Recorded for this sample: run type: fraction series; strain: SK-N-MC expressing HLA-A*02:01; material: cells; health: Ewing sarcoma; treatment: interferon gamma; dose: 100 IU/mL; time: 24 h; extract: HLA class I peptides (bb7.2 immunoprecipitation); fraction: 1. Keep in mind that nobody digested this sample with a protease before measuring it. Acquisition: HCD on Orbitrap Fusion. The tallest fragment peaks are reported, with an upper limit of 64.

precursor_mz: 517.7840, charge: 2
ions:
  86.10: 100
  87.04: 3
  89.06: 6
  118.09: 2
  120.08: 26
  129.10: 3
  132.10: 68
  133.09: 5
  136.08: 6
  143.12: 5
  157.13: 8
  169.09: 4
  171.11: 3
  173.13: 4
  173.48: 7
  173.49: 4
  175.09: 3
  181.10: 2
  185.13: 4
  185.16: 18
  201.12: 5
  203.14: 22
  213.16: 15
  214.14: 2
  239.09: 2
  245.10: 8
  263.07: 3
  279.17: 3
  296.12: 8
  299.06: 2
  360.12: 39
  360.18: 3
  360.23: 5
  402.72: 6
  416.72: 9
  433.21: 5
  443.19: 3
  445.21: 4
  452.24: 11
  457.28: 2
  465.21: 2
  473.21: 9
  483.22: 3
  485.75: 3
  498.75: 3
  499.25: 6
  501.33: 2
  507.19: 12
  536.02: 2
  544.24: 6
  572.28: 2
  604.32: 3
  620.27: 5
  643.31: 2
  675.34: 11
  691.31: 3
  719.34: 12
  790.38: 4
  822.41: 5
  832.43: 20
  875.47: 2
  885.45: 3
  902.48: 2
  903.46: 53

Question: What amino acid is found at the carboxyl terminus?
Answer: L/I, leucine or isoleucine.

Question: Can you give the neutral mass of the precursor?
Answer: 1033.553 Da, obtained as 2 × (m/z − 1.00728).

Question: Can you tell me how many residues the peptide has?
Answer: 9 amino acid residues.

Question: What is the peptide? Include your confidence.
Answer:
1) VLFPM[Oxidation]DLAL (99%)

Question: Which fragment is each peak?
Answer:
* 86.10 = immonium L/I
* 120.08 = immonium F
* 132.10 = y1
* 185.13 = y2-H2O
* 185.16 = a2
* 203.14 = y2
* 213.16 = b2
* 245.10 = internal-PM[Oxidation]
* 263.07 = internal-M[Oxidation]D
* 360.12 = internal-PM[Oxidation]D
* 360.23 = b3
* 457.28 = b4
* 473.21 = internal-PM[Oxidation]DL
* 507.19 = internal-FPM[Oxidation]D
* 544.24 = internal-PM[Oxidation]DLA
* 604.32 = b5
* 675.34 = y6
* 719.34 = b6
* 822.41 = y7
* 832.43 = b7
* 875.47 = a8
* 885.45 = b8-H2O
* 903.46 = b8

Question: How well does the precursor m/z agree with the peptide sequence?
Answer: Calc. m/z 517.7832, error +1.6 ppm.

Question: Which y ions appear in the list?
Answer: y1, y2, y6 and y7.

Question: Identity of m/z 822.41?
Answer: At m/z 822.41 the ion is y7, which denotes the last 7 residues (FPMDLAL), charge 1+.

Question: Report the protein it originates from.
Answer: Tyrosine-protein phosphatase non-receptor type 14 (PTPN14, Q15678), residues 166 to 174.